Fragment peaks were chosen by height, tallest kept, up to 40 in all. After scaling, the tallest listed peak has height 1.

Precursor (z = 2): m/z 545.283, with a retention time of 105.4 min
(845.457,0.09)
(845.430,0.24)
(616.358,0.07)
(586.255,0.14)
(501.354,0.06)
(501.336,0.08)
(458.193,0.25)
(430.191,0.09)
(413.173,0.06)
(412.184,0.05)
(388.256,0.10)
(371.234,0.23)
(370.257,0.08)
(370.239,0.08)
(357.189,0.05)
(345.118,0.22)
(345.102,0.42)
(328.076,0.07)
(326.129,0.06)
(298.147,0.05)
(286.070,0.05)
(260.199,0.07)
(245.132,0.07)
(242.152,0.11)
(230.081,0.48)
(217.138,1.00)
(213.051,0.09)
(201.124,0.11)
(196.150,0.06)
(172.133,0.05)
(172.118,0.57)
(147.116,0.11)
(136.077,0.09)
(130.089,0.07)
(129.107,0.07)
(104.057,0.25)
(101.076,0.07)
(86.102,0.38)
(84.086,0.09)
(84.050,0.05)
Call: MINDDIQLK
Probability: 0.99
Modifications: none
Molecular formula: C46H80N12O16S
Calculated mass: 1088.5536 Da
Intensity explained: 38%
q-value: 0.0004
Order not fixed by the main ion series: M1-I2, N3-D4, L8-K9
Peak annotations: y2 260.199; y3 388.256; y4 501.336; y5 616.358; y7 845.430; b2 245.132; y1-NH3 130.089; y3-NH3 371.234; y6-H2O++ 357.189; a2 217.138; internal-NDD 345.102

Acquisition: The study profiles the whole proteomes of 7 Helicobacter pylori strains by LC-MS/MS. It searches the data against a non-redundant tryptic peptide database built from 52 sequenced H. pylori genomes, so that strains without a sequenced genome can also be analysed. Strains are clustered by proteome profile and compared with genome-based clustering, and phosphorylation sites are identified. Proteolysis: trypsin.